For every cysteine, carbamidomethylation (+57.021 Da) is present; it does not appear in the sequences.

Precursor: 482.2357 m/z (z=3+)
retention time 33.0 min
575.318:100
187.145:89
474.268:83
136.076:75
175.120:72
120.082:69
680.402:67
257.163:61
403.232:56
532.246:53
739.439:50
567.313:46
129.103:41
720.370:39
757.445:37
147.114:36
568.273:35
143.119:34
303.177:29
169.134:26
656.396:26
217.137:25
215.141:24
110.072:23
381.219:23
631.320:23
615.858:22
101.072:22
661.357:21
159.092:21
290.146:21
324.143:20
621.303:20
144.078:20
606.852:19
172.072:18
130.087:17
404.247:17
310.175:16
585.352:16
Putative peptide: HWPFM(ox)VVNDAGR
Estimated probability: 95%
Modified residues: oxidation on M5 | Share of listed intensity explained: 23% | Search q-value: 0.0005 | Organism: Homo sapiens | Order not fixed by the main ion series: H1-W2, P3-F4, M5-V6, N8-D9, A10-G11
Ion assignments: 175.12 -> y1+; 303.18 -> y3+; 532.25 -> y5+; 631.32 -> y6+; 324.14 -> b2+; 568.27 -> b4+; 110.07 -> H immonium; 120.08 -> F immonium; 159.09 -> W immonium

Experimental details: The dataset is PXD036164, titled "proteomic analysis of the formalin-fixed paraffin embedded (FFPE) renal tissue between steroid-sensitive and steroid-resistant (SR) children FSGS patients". Taxon: Homo sapiens. Conditions of this sample: material: kidney biopsy, formalin-fixed paraffin-embedded; clinical group: focal segmental glomerulosclerosis (children). Digested with trypsin. Spectra were recorded on Q Exactive HF using HCD fragmentation.